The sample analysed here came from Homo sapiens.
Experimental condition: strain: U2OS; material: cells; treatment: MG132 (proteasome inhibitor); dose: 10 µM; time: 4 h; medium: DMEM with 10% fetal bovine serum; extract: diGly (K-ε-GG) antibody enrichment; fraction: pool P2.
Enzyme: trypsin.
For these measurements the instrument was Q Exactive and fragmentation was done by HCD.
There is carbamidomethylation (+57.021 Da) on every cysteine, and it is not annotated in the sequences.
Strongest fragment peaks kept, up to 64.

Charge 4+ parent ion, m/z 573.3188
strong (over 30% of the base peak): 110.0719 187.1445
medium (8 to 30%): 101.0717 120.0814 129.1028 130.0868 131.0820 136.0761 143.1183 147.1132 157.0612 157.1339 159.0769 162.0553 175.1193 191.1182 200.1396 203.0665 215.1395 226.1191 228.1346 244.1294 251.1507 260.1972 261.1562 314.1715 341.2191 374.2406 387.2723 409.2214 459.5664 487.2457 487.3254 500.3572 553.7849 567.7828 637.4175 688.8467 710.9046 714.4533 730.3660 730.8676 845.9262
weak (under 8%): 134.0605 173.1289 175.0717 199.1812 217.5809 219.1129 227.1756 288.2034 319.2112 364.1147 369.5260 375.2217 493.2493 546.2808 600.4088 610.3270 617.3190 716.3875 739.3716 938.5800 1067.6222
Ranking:
1. SALHHAVHSGHLETVNLLLNK [99%]
Monoisotopic mass: 2289.2342 Da | Intensity explained: 42% | Cleavages seen: 14 of 20 | Precursor neutral mass: 2289.246 Da
Labelled peaks:
110.0719,H immonium
129.1028,y1-H2O
261.1562,y2
567.7828,b11^2
147.1132,y1
374.2406,y3
131.0820,y2^2
730.8676,b14-H2O^2 isotope
730.3660,b14-H2O^2
487.3254,y4
845.9262,b16^2
688.8467,b13^2
714.4533,y6
341.2191,internal NLL
459.5664,b13^3
130.0868,y1-NH3
409.2214,b4
159.0769,b2
244.1294,y2-NH3
493.2493,b14^3
716.3875,b7
600.4088,y5
617.3190,b6
739.3716,b14^2
546.2808,b5